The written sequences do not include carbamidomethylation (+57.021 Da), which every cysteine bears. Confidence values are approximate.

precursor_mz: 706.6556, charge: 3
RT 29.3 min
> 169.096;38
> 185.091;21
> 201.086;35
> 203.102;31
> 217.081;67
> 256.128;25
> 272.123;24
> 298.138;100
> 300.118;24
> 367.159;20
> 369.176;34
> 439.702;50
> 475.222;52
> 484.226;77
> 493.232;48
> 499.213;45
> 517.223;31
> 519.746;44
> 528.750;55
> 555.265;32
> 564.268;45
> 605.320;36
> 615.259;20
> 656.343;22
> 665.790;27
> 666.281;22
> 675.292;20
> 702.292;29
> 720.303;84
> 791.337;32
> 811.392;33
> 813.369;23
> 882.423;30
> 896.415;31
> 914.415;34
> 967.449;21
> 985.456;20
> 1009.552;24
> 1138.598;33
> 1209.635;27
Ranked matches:
  AATSDAPAAGTAAAAEAPAESTES 0.90
Calculated mass: 2116.9397 Da; Share of listed intensity explained: 41%; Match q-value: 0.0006; Precursor neutral mass: 2116.945 Da; Order taken from the database: A1-A6, P7-G10, A13-E16, P18-S24
Ion assignments:
mz,ion
720.303,y(7)
791.337,y(8) +A
517.223,b(6)
813.369,b(10)
914.415,b(11) +T
985.456,b(12) +A
217.081,y(2)-H2O
702.292,y(7)-H2O
499.213,b(6)-H2O
896.415,b(11)-H2O
967.449,b(12)-H2O
272.123,int AAE
298.138,int EAP
369.176,int AEAP
615.259,int PAESTE

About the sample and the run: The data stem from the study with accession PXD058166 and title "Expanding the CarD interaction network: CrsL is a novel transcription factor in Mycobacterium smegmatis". Derived from Mycolicibacterium smegmatis. The sample: material: cells; genotype: CarD-FLAG; treatment: anhydrotetracycline induction; dose: 1 ng/mL anhydrotetracycline; time: exponential phase (6 h); medium: Middlebrook 7H9 with 0.2% glycerol and 0.05% Tween 80; extract: anti-FLAG immunoprecipitation eluate. The digest was prepared with trypsin. Fragment spectra were generated by HCD and measured on Orbitrap Fusion Lumos.